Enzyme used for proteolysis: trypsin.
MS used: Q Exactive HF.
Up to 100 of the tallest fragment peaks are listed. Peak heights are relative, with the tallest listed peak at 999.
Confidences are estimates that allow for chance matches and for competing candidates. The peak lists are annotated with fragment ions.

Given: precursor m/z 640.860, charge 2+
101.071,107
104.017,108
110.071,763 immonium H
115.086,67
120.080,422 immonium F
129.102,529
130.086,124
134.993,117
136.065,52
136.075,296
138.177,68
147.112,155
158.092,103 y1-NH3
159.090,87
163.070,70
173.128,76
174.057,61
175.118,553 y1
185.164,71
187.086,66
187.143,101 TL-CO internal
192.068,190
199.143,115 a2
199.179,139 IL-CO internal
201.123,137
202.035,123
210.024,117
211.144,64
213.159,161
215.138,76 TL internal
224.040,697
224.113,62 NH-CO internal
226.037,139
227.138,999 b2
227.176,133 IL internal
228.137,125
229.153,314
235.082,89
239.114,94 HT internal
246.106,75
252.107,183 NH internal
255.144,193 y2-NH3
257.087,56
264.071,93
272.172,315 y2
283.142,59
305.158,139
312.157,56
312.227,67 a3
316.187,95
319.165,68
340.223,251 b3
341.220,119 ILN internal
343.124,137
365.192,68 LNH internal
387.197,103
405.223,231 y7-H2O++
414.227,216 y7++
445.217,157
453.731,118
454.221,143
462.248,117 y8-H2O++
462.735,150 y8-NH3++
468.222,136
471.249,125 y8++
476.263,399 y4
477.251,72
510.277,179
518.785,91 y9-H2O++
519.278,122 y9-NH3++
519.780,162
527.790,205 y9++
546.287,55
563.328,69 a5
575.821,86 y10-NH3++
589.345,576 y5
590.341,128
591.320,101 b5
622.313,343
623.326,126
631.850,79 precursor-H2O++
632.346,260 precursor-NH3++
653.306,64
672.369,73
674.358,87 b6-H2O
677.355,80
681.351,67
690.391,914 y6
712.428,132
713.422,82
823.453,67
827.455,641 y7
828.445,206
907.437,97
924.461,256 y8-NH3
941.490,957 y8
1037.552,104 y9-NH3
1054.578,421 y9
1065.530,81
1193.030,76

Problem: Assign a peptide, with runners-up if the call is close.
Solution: (ac)-AILNHTLGFPR
Assignment confidence: almost certain, 99%
Also possible: nothing close

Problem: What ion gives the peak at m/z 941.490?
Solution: m/z 941.490 is due to y8, that is, the last 8 residues (NHTLGFPR), charge 1+.

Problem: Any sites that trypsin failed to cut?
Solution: There are none.